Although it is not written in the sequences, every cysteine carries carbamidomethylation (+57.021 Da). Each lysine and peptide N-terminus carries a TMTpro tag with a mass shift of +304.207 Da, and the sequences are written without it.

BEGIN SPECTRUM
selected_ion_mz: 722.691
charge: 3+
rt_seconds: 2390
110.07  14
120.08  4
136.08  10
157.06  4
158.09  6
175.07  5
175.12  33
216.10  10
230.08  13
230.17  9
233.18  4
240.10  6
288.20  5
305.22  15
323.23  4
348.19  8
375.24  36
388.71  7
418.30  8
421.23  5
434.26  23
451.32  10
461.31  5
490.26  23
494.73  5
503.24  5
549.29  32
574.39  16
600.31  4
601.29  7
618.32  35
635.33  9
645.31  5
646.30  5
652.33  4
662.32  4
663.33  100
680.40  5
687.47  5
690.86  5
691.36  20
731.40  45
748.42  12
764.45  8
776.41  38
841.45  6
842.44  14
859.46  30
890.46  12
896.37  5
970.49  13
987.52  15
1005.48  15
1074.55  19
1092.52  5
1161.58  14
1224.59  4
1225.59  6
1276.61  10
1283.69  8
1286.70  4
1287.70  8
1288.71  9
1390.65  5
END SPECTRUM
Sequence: EDNLNDSSQQLQDSLR (prob. 99%)
Calculated mass: 2165.0521 Da
Intensity explained: 73%
Bond coverage: 15 of 15
Protein: ELKS/Rab6-interacting/CAST family member 1 (ERC1, Q8IUD2)
Location: 818-833
Organism: Homo sapiens
Measured neutral mass: 2165.051 Da
Residues the ladder does not order: none
Peaks accounted for:
157.06	internal-SS-18
158.09	y1-17
175.07	internal-SS
175.12	y1
216.10	internal-SQ
230.08	internal-DN
288.20	y2
305.22	tag ion
375.24	y3
421.23	y7-18^2
434.26	b1
490.26	y4
549.29	b2
600.31	y5-18
601.29	y5-17
618.32	y5
635.33	a3
645.31	b3-18
646.30	b3-17
663.33	b3
731.40	y6
776.41	b4
841.45	y7-18
842.44	y7-17
859.46	y7
890.46	b5
970.49	y8-17
987.52	y8
1005.48	b6
1074.55	y9
1092.52	b7
1161.58	y10
1276.61	y11
1390.65	y12

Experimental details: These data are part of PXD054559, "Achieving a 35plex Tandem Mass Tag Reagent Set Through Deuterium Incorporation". Sampled organism(s): Homo sapiens. Protein digestion was performed with trypsin. MS/MS fragmentation: HCD.